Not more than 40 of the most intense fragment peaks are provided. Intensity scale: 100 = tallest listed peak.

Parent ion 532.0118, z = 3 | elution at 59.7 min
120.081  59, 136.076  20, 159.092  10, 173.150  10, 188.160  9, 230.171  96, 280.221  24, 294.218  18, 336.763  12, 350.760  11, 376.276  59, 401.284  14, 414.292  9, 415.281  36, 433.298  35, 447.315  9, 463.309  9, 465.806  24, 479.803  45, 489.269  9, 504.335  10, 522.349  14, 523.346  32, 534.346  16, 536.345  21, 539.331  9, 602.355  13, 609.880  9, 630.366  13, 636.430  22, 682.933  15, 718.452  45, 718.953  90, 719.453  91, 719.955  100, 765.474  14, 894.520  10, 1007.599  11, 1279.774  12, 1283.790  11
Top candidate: (tmt)-K(tmt)IEELFK(tmt) (about even); or (tmt)-K(tmt)IEEIFK(tmt) (about even)
Observed mass: 1593.014 Da
Peak assignments, assuming the first: cleaved tag at 230.171; y1 at 376.276; imm. F at 120.081; b4++ at 479.803; b3++ at 415.281; y2 at 523.346; y3 at 636.430; b5++ at 536.345; b1++ at 294.218; y4 at 765.474; y6 at 1007.599; b2++ at 350.760; y5 at 894.520; b6++ at 609.880

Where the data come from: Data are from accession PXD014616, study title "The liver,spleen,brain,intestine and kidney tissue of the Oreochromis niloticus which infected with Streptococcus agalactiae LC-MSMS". Origin (species): Oreochromis niloticus niloticus. The sample: fraction: 5. The protein sample was treated with trypsin for digestion. Instrument used: Q Exactive. Fragmentation used: HCD.